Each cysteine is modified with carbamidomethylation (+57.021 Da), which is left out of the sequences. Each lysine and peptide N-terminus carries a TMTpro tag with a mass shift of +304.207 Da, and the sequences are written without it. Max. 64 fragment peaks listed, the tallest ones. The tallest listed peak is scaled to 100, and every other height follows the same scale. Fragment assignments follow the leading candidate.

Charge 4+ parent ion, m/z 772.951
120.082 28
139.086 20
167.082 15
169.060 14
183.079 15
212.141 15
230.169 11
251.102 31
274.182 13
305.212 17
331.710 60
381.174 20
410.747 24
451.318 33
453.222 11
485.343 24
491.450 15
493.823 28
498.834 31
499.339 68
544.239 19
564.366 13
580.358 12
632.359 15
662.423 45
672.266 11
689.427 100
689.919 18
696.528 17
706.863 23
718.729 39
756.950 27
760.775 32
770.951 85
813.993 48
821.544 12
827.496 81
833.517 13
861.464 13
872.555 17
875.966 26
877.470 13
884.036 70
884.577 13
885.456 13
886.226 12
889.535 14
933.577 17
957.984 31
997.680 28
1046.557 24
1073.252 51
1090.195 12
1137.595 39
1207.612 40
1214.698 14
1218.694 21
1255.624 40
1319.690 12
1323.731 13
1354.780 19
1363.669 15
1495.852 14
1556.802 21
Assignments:
451.32 y1
662.42 y3
331.71 y3++
1046.56 y16++
884.58 b2
997.68 b3
499.34 b3++
689.43 b7++
770.95 b8++
827.50 b9++
884.04 b10++
933.58 b11++
381.17 PPGE internal
544.24 PPGEY internal
120.08 imm. F
305.21 intact tag
Proposed peptide: FKLPPGEYILVPSTFEPNK, 0.99
PTMs: only the fixed ones
Molecular formula: C129[13C]21H233N25[15N]6O37
Monoisotopic mass: 3087.7830 Da
Intensity explained: 41%
Bond coverage: 9 of 18
Protein: Calpain-2 catalytic subunit (CAPN2, P17655)
Residues: 475-493
Taxon: Homo sapiens
Residues the ladder does not order: F1-K2, P4-E7, P12-E16, P17-N18

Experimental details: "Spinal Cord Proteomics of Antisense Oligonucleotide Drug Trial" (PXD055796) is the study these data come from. The sample comes from Homo sapiens. Enzymatic digestion was performed using trypsin. Measured on Orbitrap Astral (HCD).